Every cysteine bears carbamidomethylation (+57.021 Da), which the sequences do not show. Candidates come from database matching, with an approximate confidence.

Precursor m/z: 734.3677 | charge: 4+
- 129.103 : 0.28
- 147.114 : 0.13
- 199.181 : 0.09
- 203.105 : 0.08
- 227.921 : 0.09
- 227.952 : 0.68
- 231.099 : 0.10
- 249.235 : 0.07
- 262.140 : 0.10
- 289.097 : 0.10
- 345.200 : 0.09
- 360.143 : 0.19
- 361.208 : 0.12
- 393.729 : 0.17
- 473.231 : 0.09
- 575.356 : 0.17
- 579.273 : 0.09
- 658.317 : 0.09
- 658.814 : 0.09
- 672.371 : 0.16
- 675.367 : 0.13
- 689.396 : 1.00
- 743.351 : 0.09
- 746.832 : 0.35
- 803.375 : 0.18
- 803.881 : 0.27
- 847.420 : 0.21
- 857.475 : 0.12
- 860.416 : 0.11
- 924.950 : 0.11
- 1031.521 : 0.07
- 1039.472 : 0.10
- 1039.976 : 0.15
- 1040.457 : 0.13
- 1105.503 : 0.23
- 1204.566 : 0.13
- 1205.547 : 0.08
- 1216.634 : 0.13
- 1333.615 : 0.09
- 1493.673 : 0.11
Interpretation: KFSVINPATEEIICQVEEGDKADVDK - firm
Modified residues: only the fixed ones; Chemical formula: C126H204N32O46S; Theoretical neutral mass: 2933.4328 Da; Error: +3.0 ppm; Explained intensity: 65%; Bond coverage: 14 of 25; Observed mass: 2933.442 Da; Residues whose order the peaks leave open: K1-I5, T9-E11, C14-Q15, G19-D20, K21-D23
Assigned peaks:
y1-18 129.103
y1 147.114
int(TE) 231.099
y2 262.140
int(CQ) 289.097
b6^2+ 345.200
y3 361.208
b7^2+ 393.729
b5 575.356
b6-17 672.371
y6 675.367
b6 689.396
y13^2+ 746.832
y14^2+ 803.375
y14^2+ isotope 803.881
y8 847.420
b8 857.475
y18^2+ 1039.472
y18^2+ isotope 1039.976
y10 1105.503
y11 1204.566
b11 1216.634

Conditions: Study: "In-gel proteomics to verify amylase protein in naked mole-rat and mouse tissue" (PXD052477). Species listed for the study: Mus musculus and Heterocephalus glaber. The protein sample was treated with trypsin for digestion. The instrument in this experiment was Orbitrap Exploris 480; ions were fragmented by HCD.